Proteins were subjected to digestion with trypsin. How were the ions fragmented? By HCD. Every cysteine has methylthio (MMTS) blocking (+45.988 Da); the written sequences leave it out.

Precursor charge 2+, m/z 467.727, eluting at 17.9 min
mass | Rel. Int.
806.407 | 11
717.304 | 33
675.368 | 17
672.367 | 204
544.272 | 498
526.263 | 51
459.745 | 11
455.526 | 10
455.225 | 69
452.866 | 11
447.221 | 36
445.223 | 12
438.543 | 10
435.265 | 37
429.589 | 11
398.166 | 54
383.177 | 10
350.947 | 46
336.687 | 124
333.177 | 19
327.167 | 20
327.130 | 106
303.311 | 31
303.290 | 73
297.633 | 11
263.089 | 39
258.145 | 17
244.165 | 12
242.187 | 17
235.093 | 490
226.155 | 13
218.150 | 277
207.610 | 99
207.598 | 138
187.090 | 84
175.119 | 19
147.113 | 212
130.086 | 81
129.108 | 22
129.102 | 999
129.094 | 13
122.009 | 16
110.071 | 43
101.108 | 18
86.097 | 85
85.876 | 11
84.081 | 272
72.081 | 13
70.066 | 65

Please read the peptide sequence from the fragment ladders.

The 2+ precursor at m/z 467.727 corresponds to a neutral mass of 933.439 Da.

y ladder from the C-terminus, baseline water + proton = 19.018:
y1 147.113: +128.095 = K
y2 218.150: +71.037 = A
y3 333.177: +115.027 = D
y4 447.221: +114.044 = N
y5 544.272: +97.051 = P
y6 672.367: +128.095 = K
Gap from the last y ion to MH+: 262.08 = maybe C(+45.99) + L/I, or D + F, or D + M(+15.99), or M + M; order not shown

b-ion ladder, read starting at the N-terminus, from a single proton (1.007):
b2 263.089: +262.082 = maybe C(+45.99) + L/I, or D + F, or D + M(+15.99), or M + M; order not shown
b 717.304: +454.215 = an open gap
The whole peptide (MH+ - H2O) lies 199.13 above the last b ion, matching maybe A + K; order not shown

From these steps alone: [gap 262.082]KPNDAK.

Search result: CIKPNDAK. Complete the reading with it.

Gap 262.082 -> C(mmts)I (262.081)
Its calculated mass is 933.441 Da, and the precursor gives 933.439.

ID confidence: very strong
Ion assignments:
70.066 imm P
84.081 imm K-NH3
86.097 imm L/I
101.108 imm K
122.009 a1
129.102 y1-H2O
130.086 y1-NH3
147.113 y1
218.150 y2
226.155 internal KP
235.093 a2
242.187 internal IK
263.089 b2
327.130 internal PND
333.177 y3
336.687 y6^2
398.166 internal PNDA
447.221 y4
455.225 internal KPND
526.263 y5-H2O
544.272 y5
672.367 y6
717.304 b6